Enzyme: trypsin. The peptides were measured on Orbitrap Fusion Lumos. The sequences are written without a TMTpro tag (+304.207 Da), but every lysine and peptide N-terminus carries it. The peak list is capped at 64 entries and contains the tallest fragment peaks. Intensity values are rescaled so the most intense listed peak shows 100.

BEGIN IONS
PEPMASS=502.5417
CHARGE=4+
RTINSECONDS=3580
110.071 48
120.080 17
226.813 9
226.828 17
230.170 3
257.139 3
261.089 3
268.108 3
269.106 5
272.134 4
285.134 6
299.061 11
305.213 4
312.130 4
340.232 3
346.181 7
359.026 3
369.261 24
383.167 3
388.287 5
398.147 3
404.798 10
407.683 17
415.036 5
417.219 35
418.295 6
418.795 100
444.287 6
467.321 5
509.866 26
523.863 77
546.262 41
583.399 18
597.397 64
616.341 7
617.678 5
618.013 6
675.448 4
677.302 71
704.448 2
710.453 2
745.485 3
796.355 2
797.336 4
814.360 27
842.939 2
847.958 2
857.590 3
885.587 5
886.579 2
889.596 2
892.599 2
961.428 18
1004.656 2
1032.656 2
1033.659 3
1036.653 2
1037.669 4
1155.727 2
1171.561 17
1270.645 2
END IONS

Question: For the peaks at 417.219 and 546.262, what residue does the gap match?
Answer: Gap: 129.043 | Match: glutamate (E) | Residue mass: 129.043

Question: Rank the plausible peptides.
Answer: KVPIFHMEAGNR 99%

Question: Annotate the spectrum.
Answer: y3 = 346.181 | y4 = 417.219 | y5 = 546.262 | y6 = 677.302 | y7 = 814.360 | y7^2 = 407.683 | y8 = 961.428 | y10 = 1171.561 | b1^2 = 369.261 | b2^2 = 418.795 | b3^2 = 467.321 | b4^2 = 523.863 | b5^2 = 597.397 | b6^3 = 444.287 | y2-NH3 = 272.134 | y7-H2O = 796.355 | y7-NH3 = 797.336 | internal FH-CO = 257.139 | internal ME = 261.089 | internal HM = 269.106 | internal FH = 285.134 | internal HME = 398.147 | imm H = 110.071 | imm F = 120.080 | whole tag = 305.213

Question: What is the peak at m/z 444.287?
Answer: The peak at m/z 444.287 is assigned to b6^3, which represents the first 6 residues (KVPIFH), charge 3+.

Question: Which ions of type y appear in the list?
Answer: y3, y4, y5, y6, y7, y8 and y10.